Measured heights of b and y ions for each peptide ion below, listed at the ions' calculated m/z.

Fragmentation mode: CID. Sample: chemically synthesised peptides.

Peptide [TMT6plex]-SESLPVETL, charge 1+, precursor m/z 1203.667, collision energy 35
446.245[18] (b2)
533.277[45] (b3)
558.313[6] (y5)
646.361[100] (b4)
671.397[1] (y6)
743.414[11] (b5)
842.482[34] (b6)
971.525[69] (b7)
1072.572[33] (b8)

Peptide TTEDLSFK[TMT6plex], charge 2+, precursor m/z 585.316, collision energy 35
203.103[5] (b2)
376.276[88] (y1)
447.172[14] (b4)
484.269[23] (y6²⁺)
523.344[67] (y2)
534.792[7] (y7²⁺)
560.256[35] (b5)
610.376[100] (y3)
647.288[30] (b6)
723.460[12] (y4)
794.357[21] (b7)
838.487[12] (y5)
967.530[9] (y6)

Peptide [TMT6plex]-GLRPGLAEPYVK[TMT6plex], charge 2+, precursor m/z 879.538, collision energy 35
287.192[2] (b1)
376.276[37] (y1)
400.276[3] (b2)
475.344[12] (y2)
512.311[5] (b8²⁺)
556.377[21] (b3)
560.837[8] (b9²⁺)
642.369[12] (b10²⁺)
679.903[3] (y10²⁺)
691.903[11] (b11²⁺)
710.451[1] (b5)
735.460[100] (y4)
736.445[26] (y11²⁺)
823.535[4] (b6)
864.503[7] (y5)
894.572[6] (b7)
935.540[9] (y6)
1023.615[80] (b8)
1048.624[1] (y7)
1105.646[1] (y8)
1120.668[2] (b9)
1202.698[36] (y9)
1283.731[13] (b10)
1358.799[2] (y10)
1382.799[34] (b11)
1471.883[1] (y11)

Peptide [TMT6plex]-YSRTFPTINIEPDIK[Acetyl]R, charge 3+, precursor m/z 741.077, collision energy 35
318.687[2] (b3²⁺)
335.698[2] (y5²⁺)
345.224[2] (y2)
369.211[2] (b4²⁺)
393.234[1] (b1)
442.745[2] (b5²⁺)
458.309[43] (y3)
491.271[2] (b6²⁺)
541.795[7] (b7²⁺)
573.336[3] (y4)
598.337[5] (b8²⁺)
636.367[1] (b3)
655.359[25] (b9²⁺)
669.375[1] (y11²⁺)
670.388[50] (y5)
711.901[11] (b10²⁺)
776.422[80] (b11²⁺)
799.431[14] (y6)
824.948[1] (b12²⁺)
882.462[100] (b13²⁺)
884.483[5] (b5)
912.515[8] (y7)
914.999[4] (y15²⁺)
939.004[11] (b14²⁺)
1024.057[9] (b15²⁺)
1026.558[13] (y8)
1082.583[3] (b7)
1139.642[3] (y9)
1195.667[3] (b8)
1240.690[1] (y10)
1309.710[3] (b9)
1337.742[2] (y11)
1422.794[1] (b10)
1551.837[2] (b11)

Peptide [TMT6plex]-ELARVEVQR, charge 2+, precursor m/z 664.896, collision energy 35
303.178[11] (y2)
350.221[7] (b4²⁺)
359.213[28] (b1)
402.246[83] (y3)
429.251[2] (y7²⁺)
464.277[22] (b6²⁺)
472.297[11] (b2)
485.793[100] (y8²⁺)
513.811[15] (b7²⁺)
531.289[39] (y4)
543.334[17] (b3)
577.840[52] (b8²⁺)
630.357[28] (y5)
699.435[17] (b4)
786.458[4] (y6)
798.503[9] (b5)
857.495[9] (y7)
927.546[96] (b6)
970.579[22] (y8)
1026.615[15] (b7)
1154.673[91] (b8)

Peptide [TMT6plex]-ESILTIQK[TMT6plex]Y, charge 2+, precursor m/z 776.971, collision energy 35
359.213[21] (b1)
446.245[33] (b2)
539.339[26] (y2)
559.329[44] (b3)
667.398[45] (y3)
672.413[76] (b4)
686.434[100] (b8²⁺)
780.482[23] (y4)
881.529[58] (y5)
886.545[19] (b6)
994.613[55] (y6)
1014.603[21] (b7)
1107.698[14] (y7)
1194.729[33] (y8)

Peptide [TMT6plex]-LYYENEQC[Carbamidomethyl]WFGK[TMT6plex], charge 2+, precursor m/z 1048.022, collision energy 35
343.254[43] (b1)
376.276[22] (y1)
433.297[66] (y2)
506.318[75] (b2)
580.366[66] (y3)
669.381[55] (b3)
766.445[69] (y4)
798.424[97] (b4)
876.898[2] (y11²⁺)
912.466[63] (b5)
926.476[75] (y5)
1041.509[1] (b6)
1054.534[23] (y6)
1169.568[59] (b7)
1183.577[40] (y7)
1297.620[100] (y8)
1329.598[40] (b8)
1426.662[56] (y9)
1515.678[29] (b9)
1589.726[64] (y10)
1662.746[34] (b10)
1719.767[15] (b11)
1752.789[62] (y11)

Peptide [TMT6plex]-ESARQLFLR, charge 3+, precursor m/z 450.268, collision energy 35
175.119[39] (y1)
218.139[1] (y3²⁺)
274.681[1] (y4²⁺)
288.203[21] (y2)
337.195[79] (b4²⁺)
338.711[2] (y5²⁺)
359.213[26] (b1)
401.224[24] (b5²⁺)
416.761[7] (y6²⁺)
435.271[74] (y3)
446.245[1] (b2)
457.766[27] (b6²⁺)
495.796[64] (y8²⁺)
517.282[74] (b3)
531.301[100] (b7²⁺)
548.355[45] (y4)
587.843[88] (b8²⁺)
673.383[4] (b4)
676.414[37] (y5)
914.526[1] (b6)
1061.594[5] (b7)

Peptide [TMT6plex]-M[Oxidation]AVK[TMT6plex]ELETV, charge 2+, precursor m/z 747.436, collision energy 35
377.206[8] (b1)
448.243[3] (b2)
452.788[3] (b4²⁺)
461.261[2] (y4)
517.309[26] (b5²⁺)
523.818[2] (y7²⁺)
547.311[7] (b3)
559.337[12] (y8²⁺)
573.852[32] (b6²⁺)
590.303[3] (y5)
638.373[100] (b7²⁺)
688.897[46] (b8²⁺)
904.569[2] (b4)
947.561[14] (y6)
1033.612[2] (b5)
1046.630[8] (y7)
1117.667[15] (y8)
1275.738[6] (b7)

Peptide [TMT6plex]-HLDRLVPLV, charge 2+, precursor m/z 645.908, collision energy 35
231.170[3] (y2)
328.223[18] (y3)
367.229[10] (b1)
376.224[14] (b4²⁺)
427.292[3] (y4)
432.766[12] (b5²⁺)
462.797[1] (y8²⁺)
480.313[5] (b2)
482.301[62] (b6²⁺)
530.827[23] (b7²⁺)
587.369[100] (b8²⁺)
595.340[80] (b3)
696.477[44] (y6)
751.441[3] (b4)
811.504[7] (y7)
864.525[3] (b5)
924.588[15] (y8)
963.594[47] (b6)
1060.646[5] (b7)
1173.731[1] (b8)

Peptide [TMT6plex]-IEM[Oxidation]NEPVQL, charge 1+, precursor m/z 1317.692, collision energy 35
456.282[4] (y4)
472.297[13] (b2)
619.332[5] (b3)
699.367[1] (y6)
733.375[10] (b4)
846.403[1] (y7)
862.418[100] (b5)
959.471[5] (b6)
975.445[4] (y8)
1058.539[42] (b7)
1186.598[68] (b8)

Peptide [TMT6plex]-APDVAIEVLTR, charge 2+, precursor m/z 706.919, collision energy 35
301.207[43] (b1)
365.727[2] (y6²⁺)
389.251[3] (y3)
398.260[1] (b2)
488.319[30] (y4)
513.287[73] (b3)
556.819[2] (y10²⁺)
612.355[7] (b4)
617.362[5] (y5)
683.393[20] (b5)
730.446[5] (y6)
796.477[9] (b6)
801.483[11] (y7)
900.551[82] (y8)
925.519[29] (b7)
1015.578[2] (y9)
1024.588[12] (b8)
1112.631[100] (y10)
1137.672[8] (b9)
1238.719[7] (b10)

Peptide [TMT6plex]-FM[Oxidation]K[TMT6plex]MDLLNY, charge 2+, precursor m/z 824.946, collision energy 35
296.124[2] (y2)
377.239[4] (b1)
409.208[2] (y3)
506.790[6] (b4²⁺)
522.292[3] (y4)
524.274[2] (b2)
563.312[11] (y7²⁺)
564.303[100] (b5²⁺)
620.845[19] (b6²⁺)
677.387[63] (b7²⁺)
734.409[85] (b8²⁺)
768.360[3] (y6)
1012.572[2] (b4)
1125.618[3] (y7)
1127.599[5] (b5)
1240.683[2] (b6)
1272.653[3] (y8)
1353.767[3] (b7)